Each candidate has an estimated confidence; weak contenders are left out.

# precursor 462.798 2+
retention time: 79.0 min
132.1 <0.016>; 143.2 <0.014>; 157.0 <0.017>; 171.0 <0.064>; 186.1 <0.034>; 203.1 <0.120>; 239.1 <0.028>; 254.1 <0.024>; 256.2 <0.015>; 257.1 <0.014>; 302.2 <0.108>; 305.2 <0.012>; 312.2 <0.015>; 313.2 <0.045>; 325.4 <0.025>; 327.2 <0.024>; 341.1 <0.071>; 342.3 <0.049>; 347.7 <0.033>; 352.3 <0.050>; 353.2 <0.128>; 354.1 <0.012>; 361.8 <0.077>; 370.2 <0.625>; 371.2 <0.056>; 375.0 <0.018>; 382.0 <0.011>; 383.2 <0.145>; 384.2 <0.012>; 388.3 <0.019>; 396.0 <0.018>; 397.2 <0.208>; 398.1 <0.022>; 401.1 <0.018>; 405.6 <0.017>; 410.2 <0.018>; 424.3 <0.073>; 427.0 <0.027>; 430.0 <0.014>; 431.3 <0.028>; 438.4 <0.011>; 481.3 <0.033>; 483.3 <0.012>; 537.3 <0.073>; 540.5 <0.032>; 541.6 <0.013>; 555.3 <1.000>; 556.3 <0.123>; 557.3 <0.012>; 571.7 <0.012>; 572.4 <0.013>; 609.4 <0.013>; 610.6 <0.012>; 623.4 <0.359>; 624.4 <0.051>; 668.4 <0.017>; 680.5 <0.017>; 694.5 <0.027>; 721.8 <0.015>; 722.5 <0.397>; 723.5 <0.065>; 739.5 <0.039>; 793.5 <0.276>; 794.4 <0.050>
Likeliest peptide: GKALPGVVAL
Probability correct: 99%
Modifications: none | Share of listed intensity explained: 80% | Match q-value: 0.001 | From protein: Phosphoglycerate kinase (pgk1, O60101) | Protein positions: 402-411 | Protein's organism: Schizosaccharomyces pombe | Neutral mass: 923.581 Da | Stretches of unproven order: G1-K2, A3-L4, P5-V7
Fragment annotation: [(186.1, "b2"), (203.1, "y2"), (239.1, "b3-18"), (302.2, "y3"), (352.3, "b4-18"), (353.2, "b4-17"), (354.1, "b4-17 isotope"), (370.2, "b4"), (371.2, "b4 isotope"), (383.2, "y4-18"), (384.2, "y4-18 isotope"), (397.2, "b9^2"), (537.3, "y6-18"), (555.3, "y6"), (556.3, "y6 isotope"), (623.4, "b7"), (624.4, "b7 isotope"), (694.5, "a8"), (722.5, "b8"), (723.5, "b8 isotope"), (739.5, "y8"), (793.5, "b9"), (794.4, "b9 isotope")]

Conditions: In terms of species, the sample is from Schizosaccharomyces pombe OY26. Sample conditions: strain: oy26; material: whole cell lysate; extract: in-gel digest with GluC. The digest was prepared with Glu-C. How were the spectra acquired? On LTQ Orbitrap Elite, using CID. Low-resolution MS/MS; allow 0.5 m/z on fragment masses.